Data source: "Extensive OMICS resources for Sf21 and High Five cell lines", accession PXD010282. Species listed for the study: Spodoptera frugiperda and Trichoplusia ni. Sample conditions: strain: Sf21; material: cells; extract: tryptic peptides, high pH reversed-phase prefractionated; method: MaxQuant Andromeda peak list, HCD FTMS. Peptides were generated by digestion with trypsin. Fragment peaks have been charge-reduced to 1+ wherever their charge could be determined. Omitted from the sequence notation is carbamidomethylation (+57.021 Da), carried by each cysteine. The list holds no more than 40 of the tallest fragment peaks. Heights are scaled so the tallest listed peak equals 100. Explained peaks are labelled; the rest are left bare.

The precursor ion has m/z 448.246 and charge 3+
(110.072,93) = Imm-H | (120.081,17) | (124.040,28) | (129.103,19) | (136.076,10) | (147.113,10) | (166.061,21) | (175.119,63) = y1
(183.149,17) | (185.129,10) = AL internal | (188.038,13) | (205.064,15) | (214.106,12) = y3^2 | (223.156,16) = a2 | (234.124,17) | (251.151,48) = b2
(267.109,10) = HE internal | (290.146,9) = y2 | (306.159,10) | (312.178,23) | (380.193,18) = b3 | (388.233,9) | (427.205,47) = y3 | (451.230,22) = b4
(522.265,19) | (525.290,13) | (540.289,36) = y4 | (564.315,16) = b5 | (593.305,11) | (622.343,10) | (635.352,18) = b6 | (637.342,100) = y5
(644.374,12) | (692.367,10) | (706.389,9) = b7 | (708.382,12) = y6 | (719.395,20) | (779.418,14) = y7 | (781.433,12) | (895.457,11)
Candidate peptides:
1) LHEALAAPLHDR (confidence 99%)
Intensity explained: 63%
Neutral mass: 1341.716 Da
Order not shown by the fragments: L1-H2